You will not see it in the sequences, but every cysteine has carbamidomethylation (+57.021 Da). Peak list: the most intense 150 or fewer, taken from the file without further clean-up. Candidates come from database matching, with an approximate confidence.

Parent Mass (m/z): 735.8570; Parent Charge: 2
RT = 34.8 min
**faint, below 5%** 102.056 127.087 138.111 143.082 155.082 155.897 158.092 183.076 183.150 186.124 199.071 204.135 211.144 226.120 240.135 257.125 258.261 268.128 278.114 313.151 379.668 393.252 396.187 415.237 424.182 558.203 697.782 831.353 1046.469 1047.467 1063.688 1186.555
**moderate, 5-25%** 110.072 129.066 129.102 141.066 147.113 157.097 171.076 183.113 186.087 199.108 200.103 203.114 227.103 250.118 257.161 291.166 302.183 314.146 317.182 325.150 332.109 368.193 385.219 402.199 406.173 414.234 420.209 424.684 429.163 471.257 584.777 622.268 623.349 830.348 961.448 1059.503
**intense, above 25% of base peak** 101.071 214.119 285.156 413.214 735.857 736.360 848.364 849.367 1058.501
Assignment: VGGAQPIPESDESGK [firm]
PTMs: none
Calculated monoisotopic mass: 1469.6998 Da
Bonds covered: 11 of 14
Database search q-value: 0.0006
Source protein: Arrestin domain containing protein (bma-arrd-25, A0A0J9XZ19)
Protein's organism: Brugia malayi
Observed mass: 1469.699 Da
Ions assigned: 147.113 [y1+], 204.135 [y2+], 291.166 [y3+], 420.209 [y4+], 622.268 [y6+], 848.364 [y8+], 424.684 [y8++], 961.448 [y9+], 1058.501 [y10+], 1186.555 [y11+], 157.097 [b2+], 214.119 [b3+], 285.156 [b4+], 413.214 [b5+], 623.349 [b7+], 402.199 [y4-H2O+], 830.348 [y8-H2O+], 584.777 [y11-H2O++], 396.187 [b5-NH3+], 129.102 [a2+], 186.124 [a3+], 257.161 [a4+], 385.219 [a5+], 735.857 [parent++], 129.066 [int GA], 183.150 [int PI-CO], 186.087 [int GGA], 199.108 [int PE-CO], 200.103 [int AQ], 211.144 [int PI], 226.120 [int QP], 227.103 [int PE], 257.125 [int GAQ], 314.146 [int GGAQ], 332.109 [int ESD], 429.163 [int PESD], 558.203 [int PESDE], 101.071 [imm Q], 102.056 [imm E], 736.360 [parent++ M+1], 831.353 [y8-H2O+ M+1], 849.367 [y8+ M+1], 1059.503 [y10+ M+1]

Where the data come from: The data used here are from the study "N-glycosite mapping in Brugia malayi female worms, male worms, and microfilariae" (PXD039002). The biological source of the sample is Brugia malayi. Sample details: material: whole worms; time: adult female; treatment: PNGase F deglycosylation in 18O water; extract: total tryptic peptides (no enrichment). Proteolytic enzyme: trypsin. Acquisition details: instrument Q Exactive, fragmentation HCD.